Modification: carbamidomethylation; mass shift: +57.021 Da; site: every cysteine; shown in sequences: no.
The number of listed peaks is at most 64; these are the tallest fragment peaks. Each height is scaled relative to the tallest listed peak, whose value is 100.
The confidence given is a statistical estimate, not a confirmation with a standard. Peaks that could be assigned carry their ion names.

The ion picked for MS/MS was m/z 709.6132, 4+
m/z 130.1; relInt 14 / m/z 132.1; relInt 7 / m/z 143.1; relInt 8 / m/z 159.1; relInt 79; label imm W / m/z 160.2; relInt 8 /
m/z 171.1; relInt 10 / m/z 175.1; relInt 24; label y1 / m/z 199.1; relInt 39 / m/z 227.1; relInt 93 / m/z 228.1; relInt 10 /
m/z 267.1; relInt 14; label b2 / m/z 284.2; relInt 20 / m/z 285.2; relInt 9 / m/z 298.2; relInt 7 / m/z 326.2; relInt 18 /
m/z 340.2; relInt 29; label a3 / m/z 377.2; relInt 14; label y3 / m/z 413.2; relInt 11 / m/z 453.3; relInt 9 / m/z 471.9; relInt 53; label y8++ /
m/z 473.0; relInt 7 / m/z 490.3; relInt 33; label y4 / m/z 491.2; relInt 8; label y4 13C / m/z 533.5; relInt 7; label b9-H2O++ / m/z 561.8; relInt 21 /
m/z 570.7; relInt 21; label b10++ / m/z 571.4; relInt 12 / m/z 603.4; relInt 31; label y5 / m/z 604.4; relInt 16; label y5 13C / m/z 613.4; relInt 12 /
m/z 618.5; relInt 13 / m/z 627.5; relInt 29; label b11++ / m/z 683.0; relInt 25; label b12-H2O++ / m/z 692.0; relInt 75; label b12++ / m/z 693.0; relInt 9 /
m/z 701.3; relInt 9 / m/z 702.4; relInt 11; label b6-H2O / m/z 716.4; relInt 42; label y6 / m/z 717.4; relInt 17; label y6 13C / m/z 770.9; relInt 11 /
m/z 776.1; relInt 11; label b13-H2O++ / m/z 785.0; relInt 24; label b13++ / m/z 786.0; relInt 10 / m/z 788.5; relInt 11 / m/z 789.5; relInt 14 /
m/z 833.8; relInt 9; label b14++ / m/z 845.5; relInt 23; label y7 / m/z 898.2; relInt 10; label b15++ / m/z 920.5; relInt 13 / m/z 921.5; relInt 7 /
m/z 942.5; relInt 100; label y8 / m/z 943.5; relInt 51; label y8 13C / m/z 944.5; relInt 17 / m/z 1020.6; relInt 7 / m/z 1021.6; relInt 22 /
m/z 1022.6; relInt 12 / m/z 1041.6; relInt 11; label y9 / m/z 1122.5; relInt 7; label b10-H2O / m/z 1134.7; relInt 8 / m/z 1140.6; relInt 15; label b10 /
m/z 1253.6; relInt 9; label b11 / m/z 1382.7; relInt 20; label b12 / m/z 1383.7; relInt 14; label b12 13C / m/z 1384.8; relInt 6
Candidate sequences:
* EHTVRPTDFGIEWPEVPELILSDR, 0.99
Modified residues: none; Chemical formula: C128H195N33O40; Calculated monoisotopic mass: 2834.4239 Da; Explained intensity: 63%; Taxon: Mycolicibacterium smegmatis

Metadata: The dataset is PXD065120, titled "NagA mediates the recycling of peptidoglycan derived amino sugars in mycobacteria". Organism(s): Mycolicibacterium smegmatis. The peptides come from proteins digested with trypsin. Tandem mass spectra were obtained on Orbitrap Fusion. Fragments were measured at unit resolution, so match them within 0.5 m/z.